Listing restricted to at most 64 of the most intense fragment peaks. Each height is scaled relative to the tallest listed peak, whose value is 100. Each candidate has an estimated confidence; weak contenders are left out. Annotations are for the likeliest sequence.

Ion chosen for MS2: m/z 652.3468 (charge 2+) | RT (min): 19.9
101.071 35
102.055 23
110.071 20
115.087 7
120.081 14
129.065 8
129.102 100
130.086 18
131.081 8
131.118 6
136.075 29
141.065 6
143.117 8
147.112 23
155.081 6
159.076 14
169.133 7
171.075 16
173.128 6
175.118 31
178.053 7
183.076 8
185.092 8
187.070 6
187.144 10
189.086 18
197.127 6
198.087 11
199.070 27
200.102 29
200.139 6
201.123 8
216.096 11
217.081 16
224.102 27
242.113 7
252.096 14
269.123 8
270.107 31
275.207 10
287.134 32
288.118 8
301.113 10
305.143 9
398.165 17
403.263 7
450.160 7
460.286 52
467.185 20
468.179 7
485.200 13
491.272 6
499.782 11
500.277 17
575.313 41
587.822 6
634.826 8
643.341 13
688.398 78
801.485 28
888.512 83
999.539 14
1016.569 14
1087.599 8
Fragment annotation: immonium Q at 101.071, a1 at 102.055, int(GA) at 129.065, y1-H2O at 129.102, y1-NH3 at 130.086, int(SA-CO) at 131.081, int(SA-H2O) at 141.065, y1 at 147.112, int(SA) at 159.076, int(SI-CO) at 173.128, a2 at 189.086, int(QS-H2O) at 198.087, b2-H2O at 199.070, int(AQ) at 200.102, int(AK) at 200.139, int(SI) at 201.123, int(QS) at 216.096, b2 at 217.081, int(SAQ-H2O) at 269.123, b3-H2O at 270.107, y2 at 275.207, int(SAQ) at 287.134, b3 at 288.118, int(DGGA) at 301.113, b4-H2O at 398.165, y4 at 403.263, y5 at 460.286, b5-H2O at 485.200, y10-H2O 2+ at 499.782, y10-NH3 2+ at 500.277, y6 at 575.313, y12 2+ at 587.822, precursor-H2O 2+ at 643.341, y7 at 688.398, y8 at 801.485, y9 at 888.512, y10-NH3 at 999.539, y10 at 1016.569, y11 at 1087.599
Leading candidate: ESAQSIIDGGAKK
Estimated confidence: secure, 99%
Molecular formula: C54H94N16O21
Calculated mass: 1302.6779 Da
From protein: Glyceraldehyde-3-phosphate dehydrogenase (GapC1, Q9M7R4)
Precursor neutral mass: 1302.679 Da

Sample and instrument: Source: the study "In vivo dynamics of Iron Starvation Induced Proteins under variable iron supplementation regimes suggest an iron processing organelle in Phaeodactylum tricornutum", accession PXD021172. The sample under study is from Phaeodactylum tricornutum. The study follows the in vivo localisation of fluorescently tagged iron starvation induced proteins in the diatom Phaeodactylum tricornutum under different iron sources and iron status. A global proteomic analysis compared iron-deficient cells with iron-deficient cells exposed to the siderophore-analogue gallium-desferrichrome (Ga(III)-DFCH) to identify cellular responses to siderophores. Recorded for this sample: material: cells. Digestion: trypsin. Mass spectrometer: Q Exactive Plus.